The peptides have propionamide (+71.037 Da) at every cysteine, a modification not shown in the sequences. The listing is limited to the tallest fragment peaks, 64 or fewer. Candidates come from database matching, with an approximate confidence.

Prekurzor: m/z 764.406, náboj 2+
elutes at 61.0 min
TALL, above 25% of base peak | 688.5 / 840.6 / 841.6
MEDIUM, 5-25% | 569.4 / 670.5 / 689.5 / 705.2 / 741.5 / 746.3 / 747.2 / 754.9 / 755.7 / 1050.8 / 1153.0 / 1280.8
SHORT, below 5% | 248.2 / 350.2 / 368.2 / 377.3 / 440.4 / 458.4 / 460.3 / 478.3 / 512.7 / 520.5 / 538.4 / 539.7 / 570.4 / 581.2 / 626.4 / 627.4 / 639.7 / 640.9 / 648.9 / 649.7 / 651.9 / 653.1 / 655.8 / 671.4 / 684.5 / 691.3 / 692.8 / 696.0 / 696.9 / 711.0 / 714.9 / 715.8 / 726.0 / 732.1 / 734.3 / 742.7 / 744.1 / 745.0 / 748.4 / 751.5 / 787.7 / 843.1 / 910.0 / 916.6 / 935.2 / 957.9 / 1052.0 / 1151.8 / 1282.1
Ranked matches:
#1 VALRGEDVPLTEQT: 99%
Chemical formula: C65H110N18O24
Monoisotopic mass: 1526.7940 Da
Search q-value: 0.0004
Protein match: Coatomer subunit zeta-1 (COPZ1, P61923)
Organism: Homo sapiens
Termini: one end was not made by the enzyme
Order not fixed by the main ion series: A2-R4, G5-D7, P9-L10
Peak labels:
- 377.3: y3
- 440.4: b4
- 460.3: y4-H2O
- 478.3: y4
- 640.9: b12^2
- 670.5: y6-H2O or y12-H2O^2
- 688.5: y6
- 689.5: y6+i
- 705.2: b13^2
- 714.9: y13^2
- 741.5: b7
- 755.7: precursor-H2O^2
- 840.6: b8
- 841.6: b8+i
- 1050.8: b10
- 1052.0: b10+i
- 1151.8: b11
- 1280.8: b12

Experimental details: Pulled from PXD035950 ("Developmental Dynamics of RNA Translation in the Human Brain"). The sample was sourced from Homo sapiens. Sample conditions: material: neurons. Protease: trypsin. Setup: LTQ Orbitrap Velos, CID. The fragment scans are low resolution (about ±0.5 m/z).